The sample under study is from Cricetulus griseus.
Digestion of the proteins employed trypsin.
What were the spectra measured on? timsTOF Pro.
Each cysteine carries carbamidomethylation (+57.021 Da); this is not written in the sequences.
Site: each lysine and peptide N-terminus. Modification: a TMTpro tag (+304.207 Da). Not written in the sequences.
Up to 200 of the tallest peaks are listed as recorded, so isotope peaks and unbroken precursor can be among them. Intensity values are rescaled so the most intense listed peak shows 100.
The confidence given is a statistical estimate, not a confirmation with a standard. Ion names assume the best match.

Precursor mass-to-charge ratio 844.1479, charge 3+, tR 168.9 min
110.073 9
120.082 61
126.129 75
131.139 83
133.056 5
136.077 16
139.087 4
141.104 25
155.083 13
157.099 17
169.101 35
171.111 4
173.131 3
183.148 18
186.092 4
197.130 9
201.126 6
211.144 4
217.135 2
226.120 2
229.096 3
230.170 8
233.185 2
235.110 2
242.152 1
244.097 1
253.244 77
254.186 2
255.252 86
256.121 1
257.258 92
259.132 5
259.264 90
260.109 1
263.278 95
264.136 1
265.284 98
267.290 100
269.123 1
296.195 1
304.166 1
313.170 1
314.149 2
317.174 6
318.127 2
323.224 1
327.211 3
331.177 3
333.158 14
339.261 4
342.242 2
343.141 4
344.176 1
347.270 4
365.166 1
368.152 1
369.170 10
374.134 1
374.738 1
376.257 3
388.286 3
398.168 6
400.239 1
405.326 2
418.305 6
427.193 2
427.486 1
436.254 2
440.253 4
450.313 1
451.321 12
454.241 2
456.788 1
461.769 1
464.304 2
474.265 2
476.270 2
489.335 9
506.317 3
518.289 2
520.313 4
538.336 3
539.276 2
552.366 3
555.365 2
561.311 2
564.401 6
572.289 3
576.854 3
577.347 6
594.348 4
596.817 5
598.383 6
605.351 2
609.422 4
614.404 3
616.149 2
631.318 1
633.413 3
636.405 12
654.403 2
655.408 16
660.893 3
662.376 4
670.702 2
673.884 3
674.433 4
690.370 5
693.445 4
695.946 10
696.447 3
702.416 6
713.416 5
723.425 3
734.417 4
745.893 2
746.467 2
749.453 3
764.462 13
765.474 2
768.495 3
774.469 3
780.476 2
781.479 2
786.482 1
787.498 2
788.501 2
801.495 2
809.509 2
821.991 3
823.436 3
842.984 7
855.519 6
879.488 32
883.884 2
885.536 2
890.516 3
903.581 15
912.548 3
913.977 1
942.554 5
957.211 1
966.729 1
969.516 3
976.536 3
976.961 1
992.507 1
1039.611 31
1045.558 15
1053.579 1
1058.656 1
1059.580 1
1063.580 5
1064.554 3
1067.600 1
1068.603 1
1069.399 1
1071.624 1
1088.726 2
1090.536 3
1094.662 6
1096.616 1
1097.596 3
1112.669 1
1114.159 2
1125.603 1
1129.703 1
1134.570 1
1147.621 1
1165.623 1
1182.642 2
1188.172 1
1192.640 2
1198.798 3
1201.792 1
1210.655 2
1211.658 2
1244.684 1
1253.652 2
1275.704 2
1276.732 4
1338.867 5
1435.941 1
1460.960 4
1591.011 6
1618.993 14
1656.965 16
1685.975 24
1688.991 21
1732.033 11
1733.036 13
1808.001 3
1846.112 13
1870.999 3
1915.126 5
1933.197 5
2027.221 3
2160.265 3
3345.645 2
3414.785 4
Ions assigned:
451.321 y1
598.383 y2
655.408 y3
768.495 y4
855.519 y5
942.554 y6
1039.611 y7
520.313 y7++
576.854 y8++
660.893 y10++
734.417 y11++
376.257 b1
489.335 b2
636.405 b3
764.462 b4
879.488 b5
976.536 b6
1063.580 b7
1210.655 b8
1045.558 b7-H2O
1192.640 b8-H2O
1182.642 a8
120.082 imm(F)
126.129 reporter
131.139 reporter
1211.658 b8 isotope
Putative peptide: ALFQDPSFPALPSSLGFK (confidence 99%)
Modifications: only the fixed ones; Calculated mass: 2529.4128 Da; Precursor mass error: +3.6 ppm; Share of listed intensity explained: 24%; Bond coverage: 16 of 17; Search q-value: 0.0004; Neutral mass: 2529.422 Da; Specificity: one end was not made by the enzyme; Order taken from the database: P9-A10